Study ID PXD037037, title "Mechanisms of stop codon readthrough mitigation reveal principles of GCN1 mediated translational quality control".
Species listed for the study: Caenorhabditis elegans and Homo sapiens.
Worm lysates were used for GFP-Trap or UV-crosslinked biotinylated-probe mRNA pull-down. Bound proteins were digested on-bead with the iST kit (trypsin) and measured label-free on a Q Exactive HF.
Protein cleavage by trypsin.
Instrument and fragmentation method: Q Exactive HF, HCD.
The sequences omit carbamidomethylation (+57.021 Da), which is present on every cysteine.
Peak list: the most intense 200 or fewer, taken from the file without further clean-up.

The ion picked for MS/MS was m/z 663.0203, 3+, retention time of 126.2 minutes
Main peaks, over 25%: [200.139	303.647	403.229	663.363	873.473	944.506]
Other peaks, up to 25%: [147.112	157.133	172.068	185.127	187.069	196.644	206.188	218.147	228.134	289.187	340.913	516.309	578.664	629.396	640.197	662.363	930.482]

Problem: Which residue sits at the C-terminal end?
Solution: Lysine, i.e. K.

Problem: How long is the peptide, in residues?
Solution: The peptide has 18 residues.

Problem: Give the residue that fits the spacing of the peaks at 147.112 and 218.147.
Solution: Measured gap 71.035 versus residue mass 71.037: a match to alanine (A).

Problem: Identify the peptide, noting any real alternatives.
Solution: NIKTIAECLADELINAAK (confidence 99%)

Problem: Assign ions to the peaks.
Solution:
147.112	y1
157.133	int. IA-CO
185.127	int. IA
187.069	int. AD
200.139	a2
218.147	y2
228.134	b2
289.187	y3
403.229	y4
516.309	y5
629.396	y6
873.473	y8
930.482	b8
944.506	y9

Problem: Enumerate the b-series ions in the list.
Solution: b2 and b8.

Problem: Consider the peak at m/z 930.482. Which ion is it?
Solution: m/z 930.482: b8, the first 8 residues (NIKTIAEC), charge 1+.

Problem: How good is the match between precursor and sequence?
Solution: With a calculated m/z of 663.0225, the error comes to -3.3 ppm.

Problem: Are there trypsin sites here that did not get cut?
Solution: 1 left uncut: after K3.